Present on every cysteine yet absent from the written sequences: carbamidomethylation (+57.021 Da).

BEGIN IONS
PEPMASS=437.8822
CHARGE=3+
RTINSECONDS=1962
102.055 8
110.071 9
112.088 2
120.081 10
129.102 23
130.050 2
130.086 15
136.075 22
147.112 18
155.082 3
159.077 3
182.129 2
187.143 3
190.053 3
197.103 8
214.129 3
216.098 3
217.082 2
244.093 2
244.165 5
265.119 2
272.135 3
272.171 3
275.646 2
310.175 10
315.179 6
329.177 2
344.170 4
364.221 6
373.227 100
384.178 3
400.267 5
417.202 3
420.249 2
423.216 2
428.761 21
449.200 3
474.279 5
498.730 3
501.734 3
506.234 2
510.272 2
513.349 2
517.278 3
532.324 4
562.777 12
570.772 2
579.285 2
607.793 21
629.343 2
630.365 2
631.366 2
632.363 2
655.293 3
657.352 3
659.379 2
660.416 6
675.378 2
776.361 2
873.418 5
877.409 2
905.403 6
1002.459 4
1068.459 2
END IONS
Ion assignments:
- 102.055: Imm-E
- 112.088: Imm-R-NH3
- 120.081: Imm-F
- 129.102: y1-H2O
- 130.086: y1-NH3
- 136.075: Imm-Y
- 147.112: y1
- 155.082: b2
- 310.175: y2
- 329.177: b7^2
- 501.734: b10^2
- 510.272: b6
- 570.772: y10-NH3^2
- 579.285: y10^2
- 607.793: y11^2
- 655.293: y5
- 657.352: b7
- 873.418: b9
- 1002.459: b10
Top hit: PGARGAFSEEYK, probability 0.99
Modifications: none; Calculated mass: 1310.6255 Da; Mass error: -0.6 ppm; From protein: 2',3'-cyclic-nucleotide 3'-phosphodiesterase (CNP, P09543); Taxon: Homo sapiens; Precursor neutral mass: 1310.625 Da; Peptide ends: one end was not made by the enzyme; Residues whose order the peaks leave open: A3-A6, S8-E9

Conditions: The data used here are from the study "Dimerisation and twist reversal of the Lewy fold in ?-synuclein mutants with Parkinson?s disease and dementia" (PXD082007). Sample organism: Homo sapiens. Experimental condition: material: brain; extract: sarkosyl-insoluble fraction; clinical group: Parkinson's disease; method: label-free LC-MS/MS, Q Exactive Plus. Proteolysis: trypsin. The fragments were produced by HCD.